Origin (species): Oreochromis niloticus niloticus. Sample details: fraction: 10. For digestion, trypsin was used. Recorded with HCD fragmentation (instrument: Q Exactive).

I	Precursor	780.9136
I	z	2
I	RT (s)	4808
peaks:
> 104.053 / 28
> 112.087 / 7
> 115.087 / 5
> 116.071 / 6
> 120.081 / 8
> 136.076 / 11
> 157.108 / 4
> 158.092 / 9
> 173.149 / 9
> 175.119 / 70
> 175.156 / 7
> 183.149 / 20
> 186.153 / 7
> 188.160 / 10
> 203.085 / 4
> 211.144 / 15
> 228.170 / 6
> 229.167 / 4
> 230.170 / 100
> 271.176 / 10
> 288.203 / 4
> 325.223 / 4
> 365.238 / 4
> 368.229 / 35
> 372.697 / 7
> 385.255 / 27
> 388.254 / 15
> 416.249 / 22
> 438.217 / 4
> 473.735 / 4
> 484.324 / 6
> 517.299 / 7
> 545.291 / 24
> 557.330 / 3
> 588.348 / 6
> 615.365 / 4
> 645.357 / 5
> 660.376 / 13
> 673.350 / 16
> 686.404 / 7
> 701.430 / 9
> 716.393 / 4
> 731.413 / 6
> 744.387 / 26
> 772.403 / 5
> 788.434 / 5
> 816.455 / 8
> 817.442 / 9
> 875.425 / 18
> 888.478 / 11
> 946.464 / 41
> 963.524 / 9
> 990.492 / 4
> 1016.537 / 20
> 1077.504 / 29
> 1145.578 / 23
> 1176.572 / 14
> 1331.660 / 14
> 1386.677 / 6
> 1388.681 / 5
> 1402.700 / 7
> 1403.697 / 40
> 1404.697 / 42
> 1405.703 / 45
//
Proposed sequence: [+229.1629]-WEQAMAMVPLR
Chance of being right: 0.99
Modifications: a TMT 6/10/11-plex tag on the N-terminus
Chemical formula: C67[13C]4H114N17[15N]O17S2
Theoretical neutral mass: 1559.8155 Da
Precursor error: -1.8 ppm
Explained intensity: 67%
Bonds covered: 10 of 10
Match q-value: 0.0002
Precursor neutral mass: 1559.813 Da
Peaks accounted for: whole tag (230.170) | y1 (175.119) | b6 (946.464) | y3-17 (368.229) | b7 (1077.504) | Imm-M (104.053) | y3 (385.255) | b4 (744.387) | b2 (545.291) | y10 (1145.578) | b1 (416.249) | internal-PL-28 (183.149) | y9 (1016.537) | b5 (875.425) | b3 (673.350) | a1 (388.254) | internal-PL (211.144) | b8 (1176.572) | y8 (888.478) | y2-17 (271.176) | y1-17 (158.092) | y7 (817.442) | Imm-R-17 (112.087) | a2 (517.299) | y6 (686.404) | y4 (484.324) | parent-17^2 (772.403) | a3 (645.357) | y5 (615.365) | internal-AM (203.085) | y2 (288.203) | a4 (716.393) | y1-18 (157.108)